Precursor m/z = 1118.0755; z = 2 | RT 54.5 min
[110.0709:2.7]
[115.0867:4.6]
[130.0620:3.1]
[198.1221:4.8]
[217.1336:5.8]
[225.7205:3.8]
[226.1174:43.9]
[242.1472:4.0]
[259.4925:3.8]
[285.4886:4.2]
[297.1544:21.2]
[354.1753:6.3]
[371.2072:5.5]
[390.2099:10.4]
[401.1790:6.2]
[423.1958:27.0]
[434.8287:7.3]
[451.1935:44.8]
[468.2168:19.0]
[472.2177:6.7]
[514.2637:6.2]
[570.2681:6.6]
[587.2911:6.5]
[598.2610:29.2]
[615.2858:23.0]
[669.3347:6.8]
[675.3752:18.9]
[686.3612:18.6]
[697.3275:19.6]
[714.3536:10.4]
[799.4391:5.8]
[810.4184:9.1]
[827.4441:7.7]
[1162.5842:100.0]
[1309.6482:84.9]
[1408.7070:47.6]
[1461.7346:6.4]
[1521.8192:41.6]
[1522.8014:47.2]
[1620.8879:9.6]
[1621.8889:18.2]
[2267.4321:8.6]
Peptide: PQAGNFVLVFPFNEATLGASR
Est. probability: 0.99
Modified residues: none; Chemical formula: C103H155N27O29; Theoretical neutral mass: 2234.1484 Da; Mass error: -5.3 ppm; Cleavages seen: 11 of 20; From protein: Probable tubulin polyglutamylase TTLL2 (TTLL2, Q9BWV7); Species: Homo sapiens; Neutral mass: 2234.136 Da
Annotated peaks: 198.1221 a2 | 226.1174 b2 | 242.1472 internal LGA | 297.1544 b3 | 354.1753 b4 | 390.2099 y4 | 451.1935 b5-NH3 | 468.2168 b5 | 587.2911 a6 | 598.2610 b6-NH3 | 615.2858 b6 | 675.3752 y7 | 686.3612 a7 | 697.3275 b7-NH3 | 714.3536 b7 | 799.4391 a8 | 810.4184 b8-NH3 | 827.4441 b8 | 1162.5842 y11 | 1309.6482 y12 | 1408.7070 y13

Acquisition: The analysed material came from Homo sapiens. For these spectra the fragmentation method was HCD.